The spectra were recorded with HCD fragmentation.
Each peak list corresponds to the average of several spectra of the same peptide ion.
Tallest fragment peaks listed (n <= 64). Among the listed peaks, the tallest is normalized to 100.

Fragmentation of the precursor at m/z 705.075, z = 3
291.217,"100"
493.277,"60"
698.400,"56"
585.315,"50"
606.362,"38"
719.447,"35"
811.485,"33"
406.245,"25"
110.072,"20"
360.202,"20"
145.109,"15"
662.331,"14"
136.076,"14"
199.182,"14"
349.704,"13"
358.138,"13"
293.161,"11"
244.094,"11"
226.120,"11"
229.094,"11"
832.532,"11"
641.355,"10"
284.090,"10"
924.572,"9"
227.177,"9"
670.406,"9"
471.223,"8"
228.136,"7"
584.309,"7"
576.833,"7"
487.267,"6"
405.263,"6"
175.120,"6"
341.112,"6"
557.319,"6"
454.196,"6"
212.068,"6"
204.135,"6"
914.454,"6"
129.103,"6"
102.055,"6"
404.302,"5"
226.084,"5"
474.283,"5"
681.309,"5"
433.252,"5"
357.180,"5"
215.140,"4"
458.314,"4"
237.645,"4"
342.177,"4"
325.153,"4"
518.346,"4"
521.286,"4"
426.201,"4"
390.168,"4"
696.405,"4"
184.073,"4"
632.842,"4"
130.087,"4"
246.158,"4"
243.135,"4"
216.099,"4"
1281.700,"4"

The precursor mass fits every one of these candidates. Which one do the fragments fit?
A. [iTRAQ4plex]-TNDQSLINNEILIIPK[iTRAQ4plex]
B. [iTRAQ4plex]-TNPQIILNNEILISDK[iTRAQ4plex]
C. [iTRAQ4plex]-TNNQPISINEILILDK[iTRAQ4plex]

[iTRAQ4plex]-TNPQIILNNEILISDK[iTRAQ4plex], option B.

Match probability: 0.99
Peak annotations: 102.055 (immonium E), 145.109 (tag ion), 199.182 (internal II-CO), 215.140 (internal EI-CO), 216.099 (internal NE-CO), 226.084 (internal NE-H2O), 226.120 (internal PQ), 227.177 (internal II), 228.136 (internal LN), 229.094 (internal NN), 243.135 (internal EI), 244.094 (internal NE), 246.158 (b1), 291.217 (y1), 342.177 (internal LNN), 357.180 (internal NEI), 358.138 (internal NNE), 360.202 (b2), 406.245 (y2), 471.223 (internal LNNE), 493.277 (y3), 557.319 (a4), 585.315 (b4), 606.362 (y4), 670.406 (a5), 698.400 (b5), 719.447 (y5), 811.485 (b6), 832.532 (y6), 924.572 (b7), 1281.700 (b10)